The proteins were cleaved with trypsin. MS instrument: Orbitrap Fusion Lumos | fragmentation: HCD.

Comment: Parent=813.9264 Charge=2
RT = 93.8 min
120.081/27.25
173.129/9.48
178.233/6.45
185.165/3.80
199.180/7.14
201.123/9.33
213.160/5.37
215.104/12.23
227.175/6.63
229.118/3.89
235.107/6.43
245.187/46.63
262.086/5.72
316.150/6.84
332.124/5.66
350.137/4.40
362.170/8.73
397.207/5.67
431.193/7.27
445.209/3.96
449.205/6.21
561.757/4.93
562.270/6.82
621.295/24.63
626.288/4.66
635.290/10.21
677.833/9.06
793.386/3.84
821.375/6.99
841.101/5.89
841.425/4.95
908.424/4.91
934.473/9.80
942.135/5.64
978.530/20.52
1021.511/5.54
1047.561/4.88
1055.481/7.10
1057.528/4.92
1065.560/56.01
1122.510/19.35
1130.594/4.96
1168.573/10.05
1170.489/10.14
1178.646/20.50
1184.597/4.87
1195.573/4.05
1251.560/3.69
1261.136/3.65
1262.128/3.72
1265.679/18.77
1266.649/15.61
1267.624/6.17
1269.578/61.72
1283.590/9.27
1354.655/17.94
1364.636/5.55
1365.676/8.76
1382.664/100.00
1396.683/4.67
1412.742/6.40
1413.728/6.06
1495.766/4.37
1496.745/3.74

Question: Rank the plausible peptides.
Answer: VDFSLSSDRDFILL [0.99]

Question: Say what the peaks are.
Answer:
imm(F) 120.081
SL-CO internal 173.129
SL internal 201.123
b2 215.104
y2-H2O 227.175
FS internal 235.107
y2 245.187
DFS-H2O internal 332.124
DFS internal 350.137
b3 362.170
b4-H2O 431.193
b4 449.205
b10 2+ 561.757
b11-H2O 2+ 626.288
b11 2+ 635.290
y8 978.530
y9 1065.560
b10 1122.510
y10 1178.646
b11-H2O 1251.560
y11 1265.679
b11 1269.578
b12 1382.664
y12 1412.742